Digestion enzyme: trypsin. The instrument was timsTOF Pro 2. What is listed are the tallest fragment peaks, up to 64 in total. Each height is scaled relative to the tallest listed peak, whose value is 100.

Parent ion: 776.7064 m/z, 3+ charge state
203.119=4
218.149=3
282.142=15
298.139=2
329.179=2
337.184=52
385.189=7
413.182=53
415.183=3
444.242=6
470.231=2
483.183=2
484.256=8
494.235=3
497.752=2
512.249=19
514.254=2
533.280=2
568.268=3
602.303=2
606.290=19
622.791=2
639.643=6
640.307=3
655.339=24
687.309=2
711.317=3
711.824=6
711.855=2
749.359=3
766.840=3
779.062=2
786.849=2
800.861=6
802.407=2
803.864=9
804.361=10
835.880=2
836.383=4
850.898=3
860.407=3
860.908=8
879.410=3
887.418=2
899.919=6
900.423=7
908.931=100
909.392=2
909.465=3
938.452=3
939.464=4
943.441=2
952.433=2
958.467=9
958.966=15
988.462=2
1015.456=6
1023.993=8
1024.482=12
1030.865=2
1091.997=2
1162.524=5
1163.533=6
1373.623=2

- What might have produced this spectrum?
  [Gln->pyro-Glu]-QAVMVPLGQHSEEHFPNPEAK
Match confidence: 0.99

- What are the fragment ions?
  218.15 [y2+], 282.14 [b3+], 298.14 [int(PEA)], 329.18 [y3-H2O+], 385.19 [a4+], 413.18 [b4+], 444.24 [y4+], 470.23 [y8++], 483.18 [int(HSEE)], 484.26 [a5+], 494.24 [b5-H2O+], 512.25 [b5+], 514.25 [b10-NH3++], 533.28 [int(PLGQH)], 655.34 [y6+], 711.32 [y12++], 766.84 [y13-NH3++], 802.41 [y7+], 803.86 [y14++], 804.36 [y14++ 13C], 860.41 [y15++], 899.92 [y16-H2O++], 900.42 [y16-NH3++], 908.93 [y16++], 939.46 [y8+], 958.47 [y17++], 958.97 [y17++ 13C], 1015.46 [y18-NH3++], 1023.99 [y18++]

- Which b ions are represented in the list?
  b3, b4 and b5.

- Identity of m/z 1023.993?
  m/z 1023.993 = y18++; the last 18 residues (MVPLGQHSEEHFPNPEAK), charge 2+.

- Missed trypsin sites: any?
  Zero missed sites.

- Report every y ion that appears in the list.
  y2, y4, y6, y7, y8, y12, y14, y15, y16, y17 and y18.